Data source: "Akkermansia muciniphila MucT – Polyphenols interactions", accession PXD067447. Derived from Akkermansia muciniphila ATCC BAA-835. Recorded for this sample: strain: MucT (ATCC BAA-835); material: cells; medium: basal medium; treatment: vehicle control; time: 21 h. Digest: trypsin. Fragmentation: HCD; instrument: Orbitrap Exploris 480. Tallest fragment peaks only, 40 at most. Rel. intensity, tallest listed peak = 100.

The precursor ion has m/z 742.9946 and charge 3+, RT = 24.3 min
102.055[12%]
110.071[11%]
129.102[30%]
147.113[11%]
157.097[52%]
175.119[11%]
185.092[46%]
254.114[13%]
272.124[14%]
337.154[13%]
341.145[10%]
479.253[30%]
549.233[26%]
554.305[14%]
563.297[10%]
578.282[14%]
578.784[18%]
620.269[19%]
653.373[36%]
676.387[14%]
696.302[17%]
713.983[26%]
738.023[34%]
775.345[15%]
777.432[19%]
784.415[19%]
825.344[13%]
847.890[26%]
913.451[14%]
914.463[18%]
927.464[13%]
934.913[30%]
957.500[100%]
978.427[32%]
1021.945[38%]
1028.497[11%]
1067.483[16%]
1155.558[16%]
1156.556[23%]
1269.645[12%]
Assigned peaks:
m/z 147.113: y1
m/z 337.154: y3
m/z 549.233: y5
m/z 696.302: y6
m/z 825.344: y7
m/z 1067.483: y9
m/z 847.890: y16++
m/z 934.913: y17++
m/z 978.427: y18++
m/z 1021.945: y19++
m/z 713.983: y20+++
m/z 185.092: b2
m/z 272.124: b3
m/z 129.102: y1-H2O
m/z 254.114: b3-H2O
m/z 341.145: b4-H2O
m/z 157.097: a2
m/z 102.055: immonium E
Possible sequences: {"SPSSC(+71.04)GGAAEEINKEFPDSCK": 0.90}
Formula: C91H143N25O36S2
Intensity explained: 47%
Cleavages seen: 11 of 20
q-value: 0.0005
From protein: 3-oxoacyl-[acyl-carrier-protein] reductase (Amuc_0994, B2UQT7)
Position in protein: 39-59
Measured neutral mass: 2225.962 Da